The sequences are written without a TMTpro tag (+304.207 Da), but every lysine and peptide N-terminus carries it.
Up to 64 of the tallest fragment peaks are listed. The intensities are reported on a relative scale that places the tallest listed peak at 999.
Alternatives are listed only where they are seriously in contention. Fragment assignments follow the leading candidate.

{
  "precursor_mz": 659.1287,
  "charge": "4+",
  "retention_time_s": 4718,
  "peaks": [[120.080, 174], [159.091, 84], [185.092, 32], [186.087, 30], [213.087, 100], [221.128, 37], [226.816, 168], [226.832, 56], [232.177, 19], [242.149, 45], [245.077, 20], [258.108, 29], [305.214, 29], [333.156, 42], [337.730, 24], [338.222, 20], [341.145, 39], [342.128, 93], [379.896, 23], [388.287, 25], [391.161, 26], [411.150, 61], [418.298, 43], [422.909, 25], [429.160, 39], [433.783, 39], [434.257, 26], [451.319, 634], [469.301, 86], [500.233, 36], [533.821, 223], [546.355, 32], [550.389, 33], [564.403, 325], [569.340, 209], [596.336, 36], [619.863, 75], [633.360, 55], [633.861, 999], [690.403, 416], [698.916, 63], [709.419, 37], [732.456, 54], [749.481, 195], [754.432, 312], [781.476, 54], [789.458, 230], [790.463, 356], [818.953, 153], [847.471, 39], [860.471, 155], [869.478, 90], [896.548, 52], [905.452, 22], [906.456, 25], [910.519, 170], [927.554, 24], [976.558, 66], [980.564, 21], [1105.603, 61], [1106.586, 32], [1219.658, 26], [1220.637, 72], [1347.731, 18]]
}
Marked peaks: 451.319 (y1+ +K), 564.403 (y2+ +L), 749.481 (y4+ +GQ), 896.548 (y5+ +F), 434.257 (b1+ +E), 433.783 (b2++ +K), 469.301 (b3++ +A), 533.821 (b4++ +E), 569.340 (b5++ +A), 633.861 (b6++ +E), 690.403 (b7++ +L), 754.432 (b8++ +Q), 818.953 (b9++ +E), 869.478 (b10++ +T), 338.222 (y3-NH3++), 732.456 (y4-NH3+), 980.564 (y6-NH3+), 860.471 (b10-H2O++), 186.087 (GQ internal), 242.149 (LQ internal), 258.108 (QE internal), 333.156 (FGQ internal), 500.233 (ELQE internal), 120.080 (imm(F)), 305.214 (tag ion)
First choice: EKAEAELQETFGQLK
Match probability: 99%
Intensity explained: 64%
Neutral mass: 2632.486 Da
Order taken from the database: G12-Q13

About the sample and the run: The peptides result from digestion with trypsin. The instrument in this experiment was Orbitrap Fusion Lumos.